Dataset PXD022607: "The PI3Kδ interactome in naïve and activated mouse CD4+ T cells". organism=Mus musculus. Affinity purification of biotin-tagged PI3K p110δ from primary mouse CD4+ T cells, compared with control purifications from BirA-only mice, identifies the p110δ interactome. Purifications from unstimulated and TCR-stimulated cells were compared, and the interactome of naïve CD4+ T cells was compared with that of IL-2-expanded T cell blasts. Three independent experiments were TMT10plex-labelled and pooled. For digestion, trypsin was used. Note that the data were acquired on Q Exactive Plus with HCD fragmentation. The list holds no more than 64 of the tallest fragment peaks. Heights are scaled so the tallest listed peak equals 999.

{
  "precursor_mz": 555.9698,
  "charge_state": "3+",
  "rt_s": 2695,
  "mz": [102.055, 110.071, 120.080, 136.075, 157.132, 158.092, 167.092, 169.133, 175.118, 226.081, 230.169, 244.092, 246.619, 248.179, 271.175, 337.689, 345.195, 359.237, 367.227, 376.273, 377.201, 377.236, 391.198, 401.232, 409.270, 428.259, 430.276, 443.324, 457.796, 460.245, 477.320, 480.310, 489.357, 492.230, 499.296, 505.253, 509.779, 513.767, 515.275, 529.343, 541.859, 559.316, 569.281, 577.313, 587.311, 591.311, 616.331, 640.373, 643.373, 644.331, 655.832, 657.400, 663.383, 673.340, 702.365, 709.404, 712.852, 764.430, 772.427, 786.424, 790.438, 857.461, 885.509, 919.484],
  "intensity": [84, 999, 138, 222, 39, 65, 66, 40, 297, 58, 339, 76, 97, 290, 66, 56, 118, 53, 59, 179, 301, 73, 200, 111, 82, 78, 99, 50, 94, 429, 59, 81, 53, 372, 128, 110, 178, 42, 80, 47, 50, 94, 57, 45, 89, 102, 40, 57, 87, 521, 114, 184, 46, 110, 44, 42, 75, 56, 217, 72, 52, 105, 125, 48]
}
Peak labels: y1 = 175.118 | y3 = 359.237 | y4 = 430.276 | y5 = 529.343 | y6 = 657.400 | y7 = 772.427 | y8 = 885.509 | b2 = 401.232 | b3 = 587.311 | b4 = 644.331 | b5(2+) = 391.198 | b7(2+) = 505.253 | b8(2+) = 569.281 | y1-NH3 = 158.092 | y2-NH3 = 271.175 | y6-NH3 = 640.373 | a3 = 559.316 | internal DQ = 244.092 | imm(H) = 110.071 | cleaved tag = 230.169
Best hit: (+229.16)-GNWGHLDQVAALR
Chance of being right: 0.99
Close rivals: -
Elemental formula: C71[13C]4H117N22[15N]O20 | Monoisotopic mass: 1664.8950 Da | Precursor mass error: -4.4 ppm | Explained intensity: 45% | Cleavages seen: 10 of 12 | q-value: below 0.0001 | From protein: Carboxylesterase 1D (Ces1d, Q8VCT4) | Protein positions: 187-199 | Observed mass: 1664.888 Da | Stretches of unproven order: G1-N2, A11-L12